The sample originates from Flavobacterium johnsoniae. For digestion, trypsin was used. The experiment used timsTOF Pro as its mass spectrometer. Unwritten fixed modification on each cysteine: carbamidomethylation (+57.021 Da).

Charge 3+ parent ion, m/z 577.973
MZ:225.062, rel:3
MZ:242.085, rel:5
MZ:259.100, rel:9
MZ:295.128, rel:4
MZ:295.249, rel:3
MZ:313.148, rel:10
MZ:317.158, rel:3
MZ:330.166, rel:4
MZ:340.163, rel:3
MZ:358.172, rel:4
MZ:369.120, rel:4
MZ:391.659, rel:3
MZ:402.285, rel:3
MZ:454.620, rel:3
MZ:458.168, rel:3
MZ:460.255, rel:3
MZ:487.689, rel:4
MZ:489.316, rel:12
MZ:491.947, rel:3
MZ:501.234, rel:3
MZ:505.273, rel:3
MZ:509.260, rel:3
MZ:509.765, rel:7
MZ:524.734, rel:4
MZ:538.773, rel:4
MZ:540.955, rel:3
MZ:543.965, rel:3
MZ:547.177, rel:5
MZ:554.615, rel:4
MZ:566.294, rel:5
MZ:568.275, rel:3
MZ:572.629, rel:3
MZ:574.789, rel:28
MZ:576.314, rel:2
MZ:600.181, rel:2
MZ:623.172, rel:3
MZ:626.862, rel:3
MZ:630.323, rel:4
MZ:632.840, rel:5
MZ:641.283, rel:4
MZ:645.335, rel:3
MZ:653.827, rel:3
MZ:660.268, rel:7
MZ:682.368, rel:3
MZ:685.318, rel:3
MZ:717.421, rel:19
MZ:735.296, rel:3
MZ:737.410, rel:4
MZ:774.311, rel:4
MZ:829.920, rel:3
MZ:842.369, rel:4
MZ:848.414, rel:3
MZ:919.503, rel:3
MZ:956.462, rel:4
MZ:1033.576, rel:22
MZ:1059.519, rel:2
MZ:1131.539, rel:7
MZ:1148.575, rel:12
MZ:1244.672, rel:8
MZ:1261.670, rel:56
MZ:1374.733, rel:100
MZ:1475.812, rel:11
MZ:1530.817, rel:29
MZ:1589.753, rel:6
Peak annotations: 259.100 [b3]; 340.163 [b4-H2O]; 358.172 [b4]; 402.285 [y3]; 460.255 [y7^2+]; 489.316 [y4]; 547.177 [int(DNW(ox)D)]; 574.789 [y9^2+]; 717.421 [y6]; 737.410 [y12^2+]; 919.503 [y7]; 1131.539 [y9-NH3]; 1148.575 [y9]; 1261.670 [y10]; 1374.733 [y11]; 1530.817 [y13]
Peptide candidates: {"SNGVILDNW(ox)DLSVKR": "probable"}
Modified residues: oxidation on W9 | Molecular formula: C75H122N22O25 | Theoretical neutral mass: 1730.8951 Da | Explained intensity: 59% | Backbone bonds with an ion: 9 of 14 | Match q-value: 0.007 | Protein's organism: Flavobacterium johnsoniae | Measured neutral mass: 1730.897 Da | Order taken from the database: S1-N2, D7-N8, D10-L11, V13-R15